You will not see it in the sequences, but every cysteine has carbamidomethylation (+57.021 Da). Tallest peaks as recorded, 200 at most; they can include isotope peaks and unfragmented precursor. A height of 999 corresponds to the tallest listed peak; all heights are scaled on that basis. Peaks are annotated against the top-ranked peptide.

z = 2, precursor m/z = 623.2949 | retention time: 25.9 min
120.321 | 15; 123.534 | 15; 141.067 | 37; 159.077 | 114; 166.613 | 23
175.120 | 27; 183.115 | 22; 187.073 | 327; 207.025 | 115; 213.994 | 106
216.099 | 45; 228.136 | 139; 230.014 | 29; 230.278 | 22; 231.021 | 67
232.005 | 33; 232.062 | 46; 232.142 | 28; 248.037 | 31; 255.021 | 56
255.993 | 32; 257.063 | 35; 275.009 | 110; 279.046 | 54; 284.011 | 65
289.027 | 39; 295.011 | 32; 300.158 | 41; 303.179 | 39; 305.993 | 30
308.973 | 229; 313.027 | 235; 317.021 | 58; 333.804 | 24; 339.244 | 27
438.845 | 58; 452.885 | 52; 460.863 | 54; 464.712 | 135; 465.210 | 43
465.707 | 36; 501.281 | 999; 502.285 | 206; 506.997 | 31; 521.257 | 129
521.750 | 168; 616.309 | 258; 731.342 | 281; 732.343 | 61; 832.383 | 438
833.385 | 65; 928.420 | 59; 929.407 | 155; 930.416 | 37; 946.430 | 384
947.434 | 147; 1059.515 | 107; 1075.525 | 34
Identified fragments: 175.120 [y1 +R]; 232.142 [y2 +G]; 303.179 [y3 +A]; 501.281 [y5 +PT]; 616.309 [y6 +D]; 731.342 [y7 +D]; 832.383 [y8 +T]; 946.430 [y9 +N]; 1059.515 [y10 +L]; 187.073 [b2 +GE]; 300.158 [b3 +L]; 928.420 [y9-18]; 929.407 [y9-17]; 464.712 [y9-18^2]; 521.257 [y10-18^2]; 521.750 [y10-17^2]; 159.077 [a2]; 216.099 [internal NT]; 228.136 [internal LN]; 465.210 [y9-18^2+i]; 465.707 [y9-18^2+2i]; 502.285 [y5+i]; 732.343 [y7+i]; 833.385 [y8+i]; 930.416 [y9-17+i]; 947.434 [y9+i]
Peptide: GELNTDDPTAGR (99%)
Formula: C49H80N16O22 | Monoisotopic mass: 1244.5633 Da | Error: +9.6 ppm | Explained intensity: 71% | Source protein: Casein kinase I isoform gamma-3 (CSNK1G3, Q9Y6M4) | Protein positions: 401-412

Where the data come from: Sample: Homo sapiens. Fragmentation used: HCD.